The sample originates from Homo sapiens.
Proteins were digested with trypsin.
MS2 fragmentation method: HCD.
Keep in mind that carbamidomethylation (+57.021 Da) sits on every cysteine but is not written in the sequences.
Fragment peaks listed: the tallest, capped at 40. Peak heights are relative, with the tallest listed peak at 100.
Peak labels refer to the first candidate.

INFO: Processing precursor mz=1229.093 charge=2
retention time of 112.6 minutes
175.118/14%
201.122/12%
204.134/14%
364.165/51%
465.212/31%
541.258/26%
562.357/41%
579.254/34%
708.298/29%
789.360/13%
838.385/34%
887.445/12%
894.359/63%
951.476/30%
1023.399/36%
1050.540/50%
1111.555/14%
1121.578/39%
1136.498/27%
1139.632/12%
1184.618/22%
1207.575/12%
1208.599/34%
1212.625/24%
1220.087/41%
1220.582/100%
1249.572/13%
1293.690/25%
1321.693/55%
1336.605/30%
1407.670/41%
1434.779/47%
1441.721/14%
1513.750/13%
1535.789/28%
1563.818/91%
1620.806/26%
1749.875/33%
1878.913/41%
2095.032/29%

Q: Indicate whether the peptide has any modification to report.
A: Yes, specifically cyclisation to pyroglutamate on the N-terminus.

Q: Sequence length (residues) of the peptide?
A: Its length is 22 residues.

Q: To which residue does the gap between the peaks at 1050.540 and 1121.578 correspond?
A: Peak-to-peak difference 71.038; matches alanine (A), residue mass 71.037.

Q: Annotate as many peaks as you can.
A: y2 (204.134), y3 (364.165), y4 (465.212), y5 (579.254), y6 (708.298), y8 (894.359), y9 (1023.399), y10 (1136.498), y11 (1249.572), y12 (1336.605), b4 (541.258), b7 (838.385), b8 (951.476), b9 (1050.540), b10 (1121.578), b11 (1208.599), b12 (1321.693), b13 (1434.779), b14 (1563.818), b16 (1749.875), b17 (1878.913), a12 (1293.690), parent-H2O++ (1220.087), parent-NH3++ (1220.582), SL internal (201.122)

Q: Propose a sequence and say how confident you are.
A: (-17.03)-QCIRPAEIVASLLEGEENTCGK
ID confidence: firm

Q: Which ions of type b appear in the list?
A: b4, b7, b8, b9, b10, b11, b12, b13, b14, b16 and b17.

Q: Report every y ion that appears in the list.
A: y2, y3, y4, y5, y6, y8, y9, y10, y11 and y12.

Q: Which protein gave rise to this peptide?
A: Nucleolar protein 8 (NOL8, Q76FK4), residues 537 to 558.